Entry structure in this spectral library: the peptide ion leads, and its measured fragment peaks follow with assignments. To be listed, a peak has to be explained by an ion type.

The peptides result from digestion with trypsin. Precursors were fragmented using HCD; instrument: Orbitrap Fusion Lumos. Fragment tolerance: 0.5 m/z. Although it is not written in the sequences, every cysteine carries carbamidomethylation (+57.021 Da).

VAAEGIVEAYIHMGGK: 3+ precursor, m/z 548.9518
171.1   873 (b2)
186.1   88 (y2-H2O or b4²⁺)
242.1   135 (b3)
261.2   166 (y3)
343.2   296 (a4)
353.2   92 (b4-H2O)
371.2   270 (b4)
392.2   203 (y4)
428.2   90 (b5)
438.9   132 (y8²⁺)
503.6   176 (y9²⁺)
529.3   519 (y5)
530.3   154 (y5 iso1)
541.3   156 (b6)
552.8   540 (y10²⁺)
638.0   513 (y12²⁺)
642.4   335 (y6)
643.4   116 (y6 iso1)
702.6   275 (y13²⁺)
737.9   210 (y14²⁺)
805.5   517 (y7)
806.5   144 (y7 iso1)
876.5   835 (y8)
877.5   389 (y8 iso1)
987.5   141 (y9-H2O)
1005.4   999 (y9)
1006.5   560 (y9 iso1)
1104.5   995 (y10)
1105.6   610 (y10 iso1)
1274.8   149 (y12)
1275.8   116 (y12 iso1)
Match confidence: very high

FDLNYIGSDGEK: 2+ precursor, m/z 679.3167
235.1   189 (a2)
245.1   112 (b2-H2O)
263.1   375 (b2)
333.2   201 (y3)
376.2   95 (b3)
448.3   98 (y4)
473.2   84 (b4-NH3)
490.2   87 (b4)
517.3   69 (y5-H2O)
535.4   143 (y5)
574.3   81 (y6-H2O)
592.3   999 (y6)
593.3   174 (y6 iso1)
653.4   86 (b5)
687.4   54 (y7-H2O)
705.4   714 (y7)
706.4   192 (y7 iso1)
748.5   56 (b6-H2O)
868.4   545 (y8)
869.4   223 (y8 iso1)
965.5   86 (y9-NH3)
982.5   500 (y9)
983.5   213 (y9 iso1)
1078.5   69 (y10-NH3)
1095.6   224 (y10)
1096.6   118 (y10 iso1)
1210.6   139 (y11)
1211.6   75 (b11)
Match confidence: very high

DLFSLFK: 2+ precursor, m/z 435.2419
201.2   999 (a2)
229.1   109 (b2)
276.2   39 (y2-H2O)
294.2   280 (y2)
348.2   82 (a3)
407.3   86 (y3)
408.3   26 (y3 iso1)
494.3   267 (y4)
495.3   93 (y4 iso1)
623.4   47 (y5-H2O)
641.4   680 (y5)
642.4   303 (y5 iso1)
Match confidence: very high